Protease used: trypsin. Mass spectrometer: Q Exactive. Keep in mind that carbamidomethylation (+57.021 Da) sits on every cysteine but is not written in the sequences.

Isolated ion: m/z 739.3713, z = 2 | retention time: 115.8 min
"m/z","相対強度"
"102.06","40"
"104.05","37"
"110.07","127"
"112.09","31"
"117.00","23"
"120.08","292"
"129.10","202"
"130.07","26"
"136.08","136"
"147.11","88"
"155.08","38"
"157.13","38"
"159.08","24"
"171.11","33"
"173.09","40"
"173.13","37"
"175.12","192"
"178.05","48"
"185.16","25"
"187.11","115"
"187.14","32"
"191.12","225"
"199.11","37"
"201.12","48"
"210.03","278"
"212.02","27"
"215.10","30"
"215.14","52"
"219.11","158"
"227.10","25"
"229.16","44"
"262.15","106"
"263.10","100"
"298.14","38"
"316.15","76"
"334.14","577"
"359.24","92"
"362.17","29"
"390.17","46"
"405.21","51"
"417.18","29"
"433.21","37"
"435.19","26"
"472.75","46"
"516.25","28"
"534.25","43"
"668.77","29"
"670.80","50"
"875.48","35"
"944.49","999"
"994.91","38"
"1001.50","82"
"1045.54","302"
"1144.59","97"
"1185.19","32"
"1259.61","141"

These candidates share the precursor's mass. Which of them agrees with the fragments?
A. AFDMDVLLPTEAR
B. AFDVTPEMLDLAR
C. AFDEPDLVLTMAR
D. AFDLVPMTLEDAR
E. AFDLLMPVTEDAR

Candidate B, AFDVTPEMLDLAR. The b and y ion matches total 5 for A, 9 for B, 5 for C, 5 for D and 5 for E.

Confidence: almost certain
Matched peaks: y(1)+ (175.12) | y(3)+ (359.24) | y(8)+ (944.49) | y(8)++ (472.75) | y(9)+ (1045.54) | b(2)+ (219.11) | b(3)+ (334.14) | b(4)+ (433.21) | b(5)+ (534.25) | b(5)-H2O+ (516.25) | a(2)+ (191.12) | a(4)+ (405.21) | int TP-CO (171.11) | int VT-CO (173.13) | int DV-CO (187.11) | int TP (199.11) | int VT (201.12) | int DV (215.10) | int PE (227.10) | int FD (263.10) | int DVT-H2O (298.14) | int DVT (316.15) | int FDV (362.17) | immonium E (102.06) | immonium M (104.05) | immonium R-NH3 (112.09) | immonium F (120.08)